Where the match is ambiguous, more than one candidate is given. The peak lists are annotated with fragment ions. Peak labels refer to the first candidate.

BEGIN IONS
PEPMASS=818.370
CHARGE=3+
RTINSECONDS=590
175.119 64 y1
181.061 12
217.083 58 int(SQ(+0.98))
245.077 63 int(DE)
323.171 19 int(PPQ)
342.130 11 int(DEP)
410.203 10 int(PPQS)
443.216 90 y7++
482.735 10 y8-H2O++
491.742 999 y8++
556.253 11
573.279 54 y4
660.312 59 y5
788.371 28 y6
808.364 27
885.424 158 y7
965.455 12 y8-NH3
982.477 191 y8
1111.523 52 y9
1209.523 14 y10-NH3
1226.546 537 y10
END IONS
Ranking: {"GSQ(+0.98)ARHFWQQDEPPQSPWDR": 0.25, "GSQARHFWQQ(+0.98)DEPPQSPWDR": 0.25, "GSQARHFWQ(+0.98)QDEPPQSPWDR": 0.25, "GSQARHFWQQDEPPQSPWDR with an M+1 precursor": 0.15}
Precursor neutral mass: 2452.088 Da

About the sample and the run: Source species: Homo sapiens. MS2 fragmentation method: HCD.